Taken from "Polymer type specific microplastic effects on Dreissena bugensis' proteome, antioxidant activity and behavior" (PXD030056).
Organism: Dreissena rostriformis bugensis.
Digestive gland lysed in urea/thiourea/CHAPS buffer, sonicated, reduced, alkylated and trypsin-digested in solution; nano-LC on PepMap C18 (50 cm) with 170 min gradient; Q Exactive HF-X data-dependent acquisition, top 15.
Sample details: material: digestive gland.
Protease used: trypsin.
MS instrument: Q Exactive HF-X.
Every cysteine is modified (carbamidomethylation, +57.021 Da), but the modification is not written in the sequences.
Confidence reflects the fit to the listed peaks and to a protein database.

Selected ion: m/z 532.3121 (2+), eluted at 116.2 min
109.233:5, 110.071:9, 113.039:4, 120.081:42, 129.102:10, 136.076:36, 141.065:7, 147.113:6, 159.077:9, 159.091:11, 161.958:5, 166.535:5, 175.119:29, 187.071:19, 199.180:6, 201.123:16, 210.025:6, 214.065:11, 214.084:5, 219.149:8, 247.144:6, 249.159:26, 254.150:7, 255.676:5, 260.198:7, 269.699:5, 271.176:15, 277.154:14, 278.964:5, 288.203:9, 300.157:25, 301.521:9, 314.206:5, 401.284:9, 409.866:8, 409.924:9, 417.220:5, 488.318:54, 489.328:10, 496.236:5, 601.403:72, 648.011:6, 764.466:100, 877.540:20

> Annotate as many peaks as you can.
136.076 (immonium Y), 159.077 (a2), 175.119 (y1), 187.071 (b2), 201.123 (LS internal), 249.159 (IY-CO internal), 271.176 (y2-NH3), 277.154 (IY internal), 288.203 (y2), 300.157 (b3), 314.206 (LSL internal), 401.284 (y3), 488.318 (y4), 601.403 (y5), 764.466 (y6)

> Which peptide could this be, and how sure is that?
ADIYLSLLR 99%